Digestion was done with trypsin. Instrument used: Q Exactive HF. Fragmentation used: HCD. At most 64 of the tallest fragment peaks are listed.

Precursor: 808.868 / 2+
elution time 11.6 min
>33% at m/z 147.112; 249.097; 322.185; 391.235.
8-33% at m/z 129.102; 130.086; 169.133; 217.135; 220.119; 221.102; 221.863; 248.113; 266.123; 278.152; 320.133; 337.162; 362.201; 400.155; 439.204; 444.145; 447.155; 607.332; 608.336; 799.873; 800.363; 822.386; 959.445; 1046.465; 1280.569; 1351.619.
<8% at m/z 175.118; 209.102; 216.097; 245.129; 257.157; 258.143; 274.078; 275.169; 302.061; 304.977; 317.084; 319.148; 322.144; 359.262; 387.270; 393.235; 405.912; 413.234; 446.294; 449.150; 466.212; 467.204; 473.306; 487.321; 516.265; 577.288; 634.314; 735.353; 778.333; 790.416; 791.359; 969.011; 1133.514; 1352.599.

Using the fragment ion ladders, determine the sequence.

The precursor appears at m/z 808.868 with charge 2+; its neutral mass is 1615.721 Da.

y ions, from the C-terminus, starting at water plus a proton (19.018):
y1 147.112: +128.094 = K
y2 275.169: +128.057 = Q
y3 362.201: +87.032 = S
y5 577.288: +215.087 = tentatively N + T, or Q + S, order unknown
y6 634.314: +57.026 = G
y7 735.353: +101.039 = T
y8 822.386: +87.033 = S
y9 959.445: +137.059 = H
y10 1046.465: +87.020 = S
y11 1133.514: +87.049 = S
y12 1280.569: +147.055 = F
y13 1351.619: +71.050 = A
From the final y ion to the whole peptide (MH+): 265.11 = tentatively H + Q, order unknown

From the N-terminus, the b series, with one proton (1.007) as its origin:
b2 266.123: +265.116 = tentatively H + Q, order unknown
b3 337.162: +71.039 = A

So far the sequence reads {265.116}AFSSHSTG{215.087}SQK, with masses in place of the unread parts.

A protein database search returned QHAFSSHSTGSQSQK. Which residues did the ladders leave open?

265.116 Da is QH, whose residues add up to 265.117.
215.087 Da is SQ, whose residues add up to 215.091.
Its calculated mass is 1615.734 Da, and the precursor gives 1615.721.

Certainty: 0.99
Identified fragments:
y1-18	129.10
y1-17	130.09
y1	147.11
internal HA	209.10
internal SQ	216.10
b2-18	248.11
b2-17	249.10
y2-18	257.16
y2-17	258.14
b2	266.12
y2	275.17
b3-18	319.15
b3-17	320.13
b3	337.16
y3	362.20
b4-18	466.21
b4-17	467.20
y5	577.29
y6	634.31
y7	735.35
b7-17	778.33
parent-18^2+	799.87
parent-17^2+	800.36
y8	822.39
y9	959.45
y10	1046.47
y11	1133.51
y12	1280.57
y13	1351.62